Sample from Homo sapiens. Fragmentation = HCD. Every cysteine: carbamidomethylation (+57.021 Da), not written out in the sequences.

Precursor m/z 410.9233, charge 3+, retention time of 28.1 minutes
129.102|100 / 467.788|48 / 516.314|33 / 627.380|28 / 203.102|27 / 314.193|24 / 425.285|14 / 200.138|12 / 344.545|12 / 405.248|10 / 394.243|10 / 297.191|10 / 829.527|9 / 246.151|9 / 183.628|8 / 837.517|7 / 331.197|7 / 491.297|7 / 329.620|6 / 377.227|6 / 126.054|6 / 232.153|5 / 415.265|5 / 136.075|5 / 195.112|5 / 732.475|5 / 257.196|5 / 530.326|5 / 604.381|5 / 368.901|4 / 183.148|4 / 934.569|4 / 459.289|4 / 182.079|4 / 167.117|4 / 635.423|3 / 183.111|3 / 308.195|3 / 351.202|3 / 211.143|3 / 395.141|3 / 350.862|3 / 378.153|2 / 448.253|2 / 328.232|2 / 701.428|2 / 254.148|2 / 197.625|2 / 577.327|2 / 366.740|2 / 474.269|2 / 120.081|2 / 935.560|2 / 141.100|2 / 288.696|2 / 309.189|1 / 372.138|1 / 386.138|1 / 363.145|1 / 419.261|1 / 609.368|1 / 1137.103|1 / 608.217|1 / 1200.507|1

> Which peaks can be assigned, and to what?
| m/z | ion |
|---|---|
| 467.788 | y9 2+ |
| 516.314 | y10 2+ |
| 627.380 | y6 |
| 203.102 | y2 |
| 314.193 | y6 2+ |
| 425.285 | int(PAKK) |
| 200.138 | b2 |
| 344.545 | y10 3+ |
| 405.248 | precursor-NH3 3+ |
| 394.243 | b4 |
| 297.191 | b3 |
| 246.151 | b5 2+ |
| 837.517 | y8 |
| 331.197 | y3 |
| 491.297 | b5 |
| 195.112 | int(PP) |
| 257.196 | int(KK) |
| 530.326 | y5 |
| 604.381 | b6 |
| 183.148 | int(PI-CO) |
| 934.569 | y9 |
| 459.289 | y4 |
| 167.117 | int(PP-CO) |
| 635.423 | int(PIPAKK) |
| 183.111 | b2-NH3 |
| 308.195 | int(PPI) |
| 211.143 | int(PI) |
| 328.232 | int(AKK) |
| 701.428 | b7 |
| 197.625 | b4 2+ |
| 474.269 | b5-NH3 |
| 419.261 | y8 2+ |
| 609.368 | y6-H2O |

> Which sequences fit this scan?
AKPPPIPAKKPS
Match confidence: very strong
Lower-ranked matches: none found